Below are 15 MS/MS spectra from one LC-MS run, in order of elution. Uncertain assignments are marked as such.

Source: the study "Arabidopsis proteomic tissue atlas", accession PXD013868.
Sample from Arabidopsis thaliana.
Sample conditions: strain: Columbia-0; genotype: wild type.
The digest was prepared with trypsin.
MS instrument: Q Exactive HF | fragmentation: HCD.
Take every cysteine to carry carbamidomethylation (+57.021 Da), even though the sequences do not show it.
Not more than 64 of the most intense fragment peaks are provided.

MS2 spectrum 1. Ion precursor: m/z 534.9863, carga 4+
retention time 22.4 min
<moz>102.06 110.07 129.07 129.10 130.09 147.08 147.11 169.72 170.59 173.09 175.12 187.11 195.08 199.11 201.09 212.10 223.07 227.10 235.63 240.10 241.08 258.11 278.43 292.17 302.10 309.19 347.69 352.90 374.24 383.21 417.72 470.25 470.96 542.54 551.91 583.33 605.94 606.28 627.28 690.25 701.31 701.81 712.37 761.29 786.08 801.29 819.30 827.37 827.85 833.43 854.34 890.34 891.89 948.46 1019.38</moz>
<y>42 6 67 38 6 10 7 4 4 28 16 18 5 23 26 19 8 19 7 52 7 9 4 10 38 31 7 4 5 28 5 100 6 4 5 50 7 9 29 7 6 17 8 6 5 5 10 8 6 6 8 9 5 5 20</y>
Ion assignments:
102.06 a1
129.10 y1-18
130.09 y1-17
147.11 y1
240.10 b2-18
241.08 b2-17
258.11 b2
309.19 y5(2+)
374.24 y3
551.91 y14(3+)
627.28 y16(3+)
827.37 y14(2+)
833.43 y7
891.89 y15(2+)
948.46 y8
Proposed peptide: EQPEADKM(+15.99)DEDTDDKNLK
Assignment confidence: fairly confident, 90%
Calculated mass: 2135.9165 Da | Precursor error: -0.2 ppm | Bonds covered: 8 of 17
Apparently also in the isolation window: AESKDDDEELSAHR/3 at m/z 534.57, with y1 175.12, b2 201.09, y3 383.21, y4 470.25, y5 583.33, y6 712.37, b7 761.29, b8 890.34, b9 1019.38

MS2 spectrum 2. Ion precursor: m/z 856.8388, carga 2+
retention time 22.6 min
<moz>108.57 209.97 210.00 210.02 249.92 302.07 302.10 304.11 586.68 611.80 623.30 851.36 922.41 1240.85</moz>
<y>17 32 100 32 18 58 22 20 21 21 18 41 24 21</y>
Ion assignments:
304.11 b3
851.36 y8
922.41 y9
Proposed peptide: TSDADGDEAGECTSAAR
Assignment confidence: tentative, 60%

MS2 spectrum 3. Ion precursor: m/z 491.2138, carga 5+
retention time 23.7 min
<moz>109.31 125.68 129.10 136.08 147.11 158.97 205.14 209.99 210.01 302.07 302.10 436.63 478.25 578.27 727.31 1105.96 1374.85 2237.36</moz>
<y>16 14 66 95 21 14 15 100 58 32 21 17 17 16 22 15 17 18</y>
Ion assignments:
129.10 y1-18
136.08 imm(Y)
147.11 y1
478.25 y4
578.27 b5
727.31 b14(2+)
Proposed peptide: RNYSGTDHHGAAADYDDQTETK
Assignment confidence: tentative, 60%

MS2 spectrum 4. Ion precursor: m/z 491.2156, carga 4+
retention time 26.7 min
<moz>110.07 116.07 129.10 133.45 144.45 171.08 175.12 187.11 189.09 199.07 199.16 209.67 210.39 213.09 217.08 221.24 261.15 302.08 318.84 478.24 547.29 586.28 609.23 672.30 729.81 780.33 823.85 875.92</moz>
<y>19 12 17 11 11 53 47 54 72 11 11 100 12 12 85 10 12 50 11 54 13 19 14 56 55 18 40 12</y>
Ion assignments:
110.07 imm(H)
175.12 y1
187.11 internal VS
189.09 a2
199.07 b2-18
217.08 b2
478.24 y8(2+)
547.29 y5
586.28 y10(2+)
672.30 y12(2+)
729.81 y13(2+)
780.33 y14(2+)
823.85 y15(2+)
Proposed peptide: TDVSTDGDTDHRDLGSDR
Assignment confidence: confident, 99%
Calculated mass: 1960.8359 Da | Precursor error: -1.3 ppm | Bonds covered: 9 of 17

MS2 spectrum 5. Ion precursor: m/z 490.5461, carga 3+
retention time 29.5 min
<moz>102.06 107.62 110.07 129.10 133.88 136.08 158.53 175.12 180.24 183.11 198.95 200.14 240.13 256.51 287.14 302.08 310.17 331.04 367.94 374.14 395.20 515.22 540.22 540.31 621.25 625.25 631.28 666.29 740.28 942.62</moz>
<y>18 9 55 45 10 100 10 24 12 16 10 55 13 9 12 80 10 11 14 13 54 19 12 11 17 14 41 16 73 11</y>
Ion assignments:
102.06 imm(E)
136.08 imm(Y)
175.12 y1
240.13 b2-18
374.14 internal EPM(+15.99)
395.20 y3
625.25 y5
631.28 b5
740.28 y6
Proposed peptide: KEPM(+15.99)EVDDDYGR
Assignment confidence: fairly confident, 90%
Calculated mass: 1468.6140 Da | Precursor error: +1.7 ppm | Bonds covered: 5 of 11

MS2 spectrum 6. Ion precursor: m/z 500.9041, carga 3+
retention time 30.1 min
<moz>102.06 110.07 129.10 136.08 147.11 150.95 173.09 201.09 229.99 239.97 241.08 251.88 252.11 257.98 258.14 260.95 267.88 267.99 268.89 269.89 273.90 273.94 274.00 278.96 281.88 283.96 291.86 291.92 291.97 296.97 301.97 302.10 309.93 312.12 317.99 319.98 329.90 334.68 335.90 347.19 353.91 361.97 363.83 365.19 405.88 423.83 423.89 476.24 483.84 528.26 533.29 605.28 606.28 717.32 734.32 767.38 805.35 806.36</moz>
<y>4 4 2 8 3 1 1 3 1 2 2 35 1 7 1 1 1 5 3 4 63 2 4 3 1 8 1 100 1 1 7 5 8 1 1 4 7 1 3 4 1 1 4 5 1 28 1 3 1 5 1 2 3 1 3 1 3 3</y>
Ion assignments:
102.06 imm(E)
110.07 imm(H)
129.10 y1-18
136.08 imm(Y)
147.11 y1
258.14 y2-18
347.19 y3
365.19 b3
476.24 y4
528.26 b4
605.28 y5
734.32 y6
767.38 b7
805.35 y7
Proposed peptide: LNHYPAAEEEAEK
Assignment confidence: fairly confident, 90%
Calculated mass: 1499.6892 Da | Precursor error: +0.8 ppm | Bonds covered: 8 of 12

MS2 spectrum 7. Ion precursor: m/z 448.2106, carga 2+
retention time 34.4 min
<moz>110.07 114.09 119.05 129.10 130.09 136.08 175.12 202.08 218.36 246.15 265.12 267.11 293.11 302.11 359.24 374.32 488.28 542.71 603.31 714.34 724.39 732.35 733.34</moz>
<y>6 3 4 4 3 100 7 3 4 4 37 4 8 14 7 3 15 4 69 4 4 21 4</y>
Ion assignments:
136.08 imm(Y)
175.12 y1
246.15 y2
265.12 a2
293.11 b2
359.24 y3
488.28 y4
603.31 y5
714.34 y6-18
732.35 y6
Proposed peptide: YEDELAR
Assignment confidence: confident, 99%
Calculated mass: 894.4083 Da | Precursor error: -1.9 ppm | Bonds covered: 6 of 6

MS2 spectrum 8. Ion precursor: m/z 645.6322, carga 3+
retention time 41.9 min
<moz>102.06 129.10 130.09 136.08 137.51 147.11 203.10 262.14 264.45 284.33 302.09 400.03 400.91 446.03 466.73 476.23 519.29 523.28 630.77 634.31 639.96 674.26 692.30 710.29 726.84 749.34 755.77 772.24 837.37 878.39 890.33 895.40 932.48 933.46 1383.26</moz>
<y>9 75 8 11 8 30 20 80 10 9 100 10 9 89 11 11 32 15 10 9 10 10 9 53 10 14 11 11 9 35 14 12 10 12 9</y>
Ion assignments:
102.06 imm(E)
129.10 y1-18
130.09 y1-17
147.11 y1
262.14 y2
466.73 y9(2+)
476.23 y4
523.28 y10(2+)
639.96 p-17(3+)
674.26 b6
837.37 b16(2+)
890.33 b8
932.48 y9
Proposed peptide: KDDEGESELGGKVDVDDK
Assignment confidence: fairly confident, 90%
Calculated mass: 1933.8753 Da | Precursor error: -0.3 ppm | Bonds covered: 6 of 17

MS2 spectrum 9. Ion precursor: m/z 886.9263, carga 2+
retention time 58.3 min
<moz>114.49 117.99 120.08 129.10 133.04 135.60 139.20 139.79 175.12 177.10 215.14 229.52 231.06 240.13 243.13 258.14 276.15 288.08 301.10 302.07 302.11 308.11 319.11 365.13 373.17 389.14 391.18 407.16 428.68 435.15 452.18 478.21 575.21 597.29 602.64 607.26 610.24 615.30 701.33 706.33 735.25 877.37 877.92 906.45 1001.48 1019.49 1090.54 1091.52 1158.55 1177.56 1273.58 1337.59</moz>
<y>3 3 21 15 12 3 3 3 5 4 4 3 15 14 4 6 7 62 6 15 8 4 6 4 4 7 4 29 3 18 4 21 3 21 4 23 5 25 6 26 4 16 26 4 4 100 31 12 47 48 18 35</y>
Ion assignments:
175.12 y1
215.14 a2
243.13 b2
373.17 internal EKD
389.14 internal SWD
597.29 b5-18
615.30 b5
877.37 y7
877.92 p-18(2+)
1158.55 y10
1273.58 y11
Proposed peptide: ELEKDPALANESWDR
Assignment confidence: fairly confident, 90%
Calculated mass: 1771.8377 Da | Precursor error: +0.2 ppm | Bonds covered: 5 of 14

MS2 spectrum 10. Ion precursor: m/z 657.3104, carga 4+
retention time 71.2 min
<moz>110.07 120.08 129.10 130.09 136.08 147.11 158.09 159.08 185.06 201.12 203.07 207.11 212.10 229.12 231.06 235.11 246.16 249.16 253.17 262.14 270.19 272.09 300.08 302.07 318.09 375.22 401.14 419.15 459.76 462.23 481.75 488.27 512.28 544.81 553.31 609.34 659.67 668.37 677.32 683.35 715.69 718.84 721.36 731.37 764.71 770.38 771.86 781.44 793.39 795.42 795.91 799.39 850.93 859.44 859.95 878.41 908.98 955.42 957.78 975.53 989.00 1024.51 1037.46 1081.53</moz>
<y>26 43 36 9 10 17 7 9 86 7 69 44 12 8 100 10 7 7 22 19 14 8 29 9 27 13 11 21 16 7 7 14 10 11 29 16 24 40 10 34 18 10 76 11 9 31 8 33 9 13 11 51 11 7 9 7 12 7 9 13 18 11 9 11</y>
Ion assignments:
110.07 imm(H)
120.08 imm(F)
129.10 y1-18
130.09 y1-17
147.11 y1
201.12 internal LD-28
203.07 a2
207.11 internal SF-28
229.12 internal LD
231.06 b2
235.11 internal SF
262.14 y2
300.08 b3-18
318.09 b3
375.22 y3
459.76 y8(2+)
488.27 y9(2+)
512.28 y4
544.81 y10(2+)
609.34 y11(2+)
659.67 y17(3+)
668.37 y6
683.35 y18(3+)
721.36 y19(3+)
731.37 y13(2+)
770.38 y20(3+)
795.42 y14(2+)
799.39 y21(3+)
850.93 y15-17(2+)
859.44 y15(2+)
908.98 y16(2+)
975.53 y9
989.00 y17(2+)
1024.51 y18(2+)
1081.53 y19(2+)
Proposed peptide: DDSFNACVQKEDELGHIGVHLDK
Assignment confidence: confident, 99%
Calculated mass: 2625.2129 Da | Precursor error: -0.2 ppm | Bonds covered: 18 of 22

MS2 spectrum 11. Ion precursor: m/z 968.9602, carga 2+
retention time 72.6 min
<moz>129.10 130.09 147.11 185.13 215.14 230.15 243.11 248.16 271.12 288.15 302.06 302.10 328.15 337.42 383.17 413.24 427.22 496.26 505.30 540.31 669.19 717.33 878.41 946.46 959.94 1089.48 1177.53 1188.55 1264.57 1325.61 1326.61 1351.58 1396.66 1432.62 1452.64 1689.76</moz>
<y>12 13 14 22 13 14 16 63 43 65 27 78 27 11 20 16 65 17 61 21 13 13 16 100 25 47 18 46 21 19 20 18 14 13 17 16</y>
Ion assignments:
129.10 y1-18
130.09 y1-17
147.11 y1
230.15 y2-18
248.16 y2
271.12 b2-17
288.15 b2
505.30 y5
878.41 y8
1188.55 b9
1326.61 y11
1432.62 b11
1689.76 b14
Proposed peptide: MRPPEYWVEEDGSITK
Assignment confidence: fairly confident, 90%
Calculated mass: 1935.9037 Da | Precursor error: +1.1 ppm | Bonds covered: 7 of 15

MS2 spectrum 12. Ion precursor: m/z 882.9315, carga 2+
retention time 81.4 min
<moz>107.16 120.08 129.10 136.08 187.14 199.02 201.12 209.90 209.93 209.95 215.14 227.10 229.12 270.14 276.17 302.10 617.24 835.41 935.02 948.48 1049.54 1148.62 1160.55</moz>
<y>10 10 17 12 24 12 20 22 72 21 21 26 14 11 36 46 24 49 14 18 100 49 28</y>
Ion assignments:
617.24 b6
835.41 y7
948.48 y8
1049.54 y9
1148.62 y10
Proposed peptide: DSEGDLVTITTTDELR
Assignment confidence: fairly confident, 90%
Calculated mass: 1763.8425 Da | Precursor error: +3.4 ppm | Bonds covered: 4 of 15

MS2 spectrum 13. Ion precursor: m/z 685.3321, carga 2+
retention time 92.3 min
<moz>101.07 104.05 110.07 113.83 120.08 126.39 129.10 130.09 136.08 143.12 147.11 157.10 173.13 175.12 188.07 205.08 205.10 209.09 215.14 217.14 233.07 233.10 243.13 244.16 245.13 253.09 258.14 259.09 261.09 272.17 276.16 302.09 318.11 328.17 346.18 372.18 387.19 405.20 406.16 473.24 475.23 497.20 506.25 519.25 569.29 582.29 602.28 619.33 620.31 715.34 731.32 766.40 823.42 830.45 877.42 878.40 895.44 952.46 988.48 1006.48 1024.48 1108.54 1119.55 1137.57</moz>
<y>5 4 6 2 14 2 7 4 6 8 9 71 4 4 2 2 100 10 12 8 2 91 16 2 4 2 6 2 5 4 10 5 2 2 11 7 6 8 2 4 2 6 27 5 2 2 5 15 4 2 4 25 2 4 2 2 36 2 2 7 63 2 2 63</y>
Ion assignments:
104.05 imm(M)
120.08 imm(F)
129.10 y1-18
130.09 y1-17
147.11 y1
205.10 a2
215.14 internal LT
217.14 internal MI-28
233.10 b2
243.13 internal IE
245.13 internal MI
258.14 y2-18
259.09 internal EE
276.16 y2
328.17 b3-18
346.18 b3
372.18 internal IEE
387.19 y3-18
405.20 y3
475.23 b4
506.25 y4
519.25 internal IEEF
569.29 y9(2+)
619.33 y5
766.40 y6
895.44 y7
1006.48 y8-18
1024.48 y8
1119.55 y9-18
1137.57 y9
Proposed peptide: TMIEEFLTEEK
Assignment confidence: confident, 99%
Calculated mass: 1368.6483 Da | Precursor error: +1.0 ppm | Bonds covered: 9 of 10

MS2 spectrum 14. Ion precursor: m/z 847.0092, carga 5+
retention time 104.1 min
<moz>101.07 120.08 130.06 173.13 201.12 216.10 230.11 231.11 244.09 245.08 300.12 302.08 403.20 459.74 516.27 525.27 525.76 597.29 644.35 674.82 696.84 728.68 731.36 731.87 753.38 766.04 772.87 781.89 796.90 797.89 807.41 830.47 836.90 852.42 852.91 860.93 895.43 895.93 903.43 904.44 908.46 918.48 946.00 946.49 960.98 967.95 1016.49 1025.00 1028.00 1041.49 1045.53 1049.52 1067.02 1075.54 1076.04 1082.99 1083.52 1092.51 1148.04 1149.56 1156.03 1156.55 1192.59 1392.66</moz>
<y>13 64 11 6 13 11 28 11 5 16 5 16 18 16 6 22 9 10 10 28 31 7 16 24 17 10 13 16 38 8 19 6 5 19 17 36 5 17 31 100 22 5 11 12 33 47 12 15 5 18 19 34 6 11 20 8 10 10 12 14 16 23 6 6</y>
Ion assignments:
101.07 imm(Q)
120.08 imm(F)
173.13 a2
201.12 b2
216.10 internal SQ
230.11 internal QT
244.09 internal QD
245.08 internal DE
300.12 internal PSD
403.20 y4
459.74 b8(2+)
516.27 internal LHHQ
525.27 b9(2+)
644.35 y6
674.82 b12(2+)
696.84 y12(2+)
731.36 b13(2+)
731.87 b13(2+) 13C
753.38 y13(2+)
772.87 b14-18(2+)
781.89 b14(2+)
796.90 y14(2+)
807.41 y7
836.90 b15-18(2+)
852.42 y15-17(2+)
860.93 y15(2+)
895.43 y16-18(2+)
895.93 y16-17(2+)
903.43 b16(2+)
904.44 y16(2+)
908.46 y8
918.48 b8
960.98 y17(2+)
967.95 b17(2+)
1016.49 y18-17(2+)
1025.00 y18(2+)
1041.49 b18(2+)
1045.53 y9
1049.52 b9
1067.02 y19-17(2+)
1075.54 y19(2+)
1076.04 y19(2+) 13C
1082.99 b19-18(2+)
1156.03 b20(2+)
1192.59 y10
1392.66 y12
Proposed peptide: ISTLHHQTMPSDLTQDEFTQLSQSIAEFHTYQLGNGR
Assignment confidence: confident, 99%
Calculated mass: 4230.0076 Da | Precursor error: +0.5 ppm | Bonds covered: 22 of 36

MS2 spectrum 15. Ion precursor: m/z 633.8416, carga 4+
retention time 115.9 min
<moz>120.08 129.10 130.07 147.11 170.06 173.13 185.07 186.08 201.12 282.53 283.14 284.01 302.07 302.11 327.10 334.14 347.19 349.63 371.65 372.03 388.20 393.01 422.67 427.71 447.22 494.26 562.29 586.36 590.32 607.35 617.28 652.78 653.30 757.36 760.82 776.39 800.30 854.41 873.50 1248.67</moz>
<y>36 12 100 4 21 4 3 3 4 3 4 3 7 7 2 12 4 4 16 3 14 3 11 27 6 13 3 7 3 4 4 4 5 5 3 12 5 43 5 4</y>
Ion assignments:
120.08 imm(F)
334.14 internal DFA
427.71 y8(2+)
447.22 internal LDFA
586.36 b6
757.36 y7
854.41 y8
873.50 b9
Proposed peptide: KLTGSVISSFLDFALVPGSEAHTR
Assignment confidence: tentative, 60%